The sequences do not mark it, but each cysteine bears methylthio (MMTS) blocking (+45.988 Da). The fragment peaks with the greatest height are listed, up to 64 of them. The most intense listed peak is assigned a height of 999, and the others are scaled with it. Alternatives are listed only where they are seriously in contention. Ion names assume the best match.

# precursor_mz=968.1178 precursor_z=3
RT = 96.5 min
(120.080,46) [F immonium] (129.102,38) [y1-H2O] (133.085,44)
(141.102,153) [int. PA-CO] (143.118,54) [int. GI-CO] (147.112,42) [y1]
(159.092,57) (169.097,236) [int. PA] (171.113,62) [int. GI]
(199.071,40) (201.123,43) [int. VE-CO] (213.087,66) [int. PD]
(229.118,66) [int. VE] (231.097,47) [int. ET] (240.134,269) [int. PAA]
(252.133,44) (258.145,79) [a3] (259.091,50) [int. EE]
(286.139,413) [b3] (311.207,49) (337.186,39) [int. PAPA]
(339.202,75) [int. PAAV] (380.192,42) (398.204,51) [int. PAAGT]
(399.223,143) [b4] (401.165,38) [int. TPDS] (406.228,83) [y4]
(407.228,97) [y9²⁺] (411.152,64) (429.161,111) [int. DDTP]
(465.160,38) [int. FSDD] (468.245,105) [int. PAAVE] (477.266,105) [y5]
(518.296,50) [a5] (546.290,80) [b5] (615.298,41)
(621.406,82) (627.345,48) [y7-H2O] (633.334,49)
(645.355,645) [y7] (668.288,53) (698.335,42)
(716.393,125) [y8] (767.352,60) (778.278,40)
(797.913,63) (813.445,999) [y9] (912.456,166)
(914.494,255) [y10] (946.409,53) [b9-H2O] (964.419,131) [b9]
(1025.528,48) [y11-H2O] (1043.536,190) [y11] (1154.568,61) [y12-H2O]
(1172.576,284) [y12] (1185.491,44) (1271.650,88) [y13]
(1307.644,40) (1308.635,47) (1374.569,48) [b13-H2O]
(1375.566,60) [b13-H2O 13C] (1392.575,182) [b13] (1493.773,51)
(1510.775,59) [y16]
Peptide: DGILFSDDTPDSEPAAVEETPAPAAGTTK - confident, 99%
Modified residues: none
Bond coverage: 15 of 28
Species: Marchantia polymorpha
Measured neutral mass: 2901.332 Da

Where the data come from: Sampled organism(s): Marchantia polymorpha. The protease here was trypsin. Tandem mass spectra were obtained on Orbitrap Exploris 480 by means of HCD fragmentation.